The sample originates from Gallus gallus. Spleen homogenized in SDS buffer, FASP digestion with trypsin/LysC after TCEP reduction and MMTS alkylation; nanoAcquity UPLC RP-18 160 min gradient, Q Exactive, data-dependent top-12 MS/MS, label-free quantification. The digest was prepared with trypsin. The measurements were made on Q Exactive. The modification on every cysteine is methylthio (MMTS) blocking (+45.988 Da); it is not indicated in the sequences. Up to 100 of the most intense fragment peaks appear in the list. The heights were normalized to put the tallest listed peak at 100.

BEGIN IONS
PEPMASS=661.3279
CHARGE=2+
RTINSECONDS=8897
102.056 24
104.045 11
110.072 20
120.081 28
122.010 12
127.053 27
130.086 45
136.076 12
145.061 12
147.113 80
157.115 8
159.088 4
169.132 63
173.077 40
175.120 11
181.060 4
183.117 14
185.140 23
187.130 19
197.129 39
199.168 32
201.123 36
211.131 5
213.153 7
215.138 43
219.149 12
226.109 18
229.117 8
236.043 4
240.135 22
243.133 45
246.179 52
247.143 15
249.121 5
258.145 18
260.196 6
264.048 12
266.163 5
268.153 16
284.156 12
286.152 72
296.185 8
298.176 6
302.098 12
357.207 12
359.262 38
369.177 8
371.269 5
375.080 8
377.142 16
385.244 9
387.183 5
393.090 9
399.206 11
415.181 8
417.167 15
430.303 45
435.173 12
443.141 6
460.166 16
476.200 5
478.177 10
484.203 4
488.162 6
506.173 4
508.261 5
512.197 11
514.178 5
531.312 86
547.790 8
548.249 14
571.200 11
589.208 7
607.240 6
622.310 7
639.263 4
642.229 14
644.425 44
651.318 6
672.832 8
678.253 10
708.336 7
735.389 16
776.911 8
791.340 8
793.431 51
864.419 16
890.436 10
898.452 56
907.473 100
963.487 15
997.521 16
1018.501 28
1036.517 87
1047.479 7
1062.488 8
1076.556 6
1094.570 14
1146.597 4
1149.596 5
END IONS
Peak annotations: imm. E = 102.056, y1-NH3 = 130.086, a2 = 145.061, y1 = 147.113, y2 = 246.179, a3 = 258.145, y3 = 359.262, int(ENC-H2O) = 375.080, int(TALV) = 385.244, a4 = 387.183, int(ENC) = 393.090, b4 = 415.181, y4 = 430.303, int(CLTA) = 435.173, int(NCLT) = 478.177, int(IENC) = 506.173, b5-NH3 = 512.197, y6 = 644.425, y7 = 793.431, y8-NH3 = 890.436, y8 = 907.473, y9-H2O = 1018.501, y9 = 1036.517, y10 = 1149.596
Proposed peptide: GDIENCLTALVK, probability 99%
Modifications: only the fixed ones; Molecular formula: C55H96N14O19S2; Mass error: -0.4 ppm; Matched intensity: 37%; Cleavages seen: 9 of 11; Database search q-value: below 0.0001; Protein: Annexin (Q6QAZ9); Position in protein: 253-264; Species: Gallus gallus; Precursor neutral mass: 1320.641 Da; Residues whose order the peaks leave open: G1-D2, L7-T8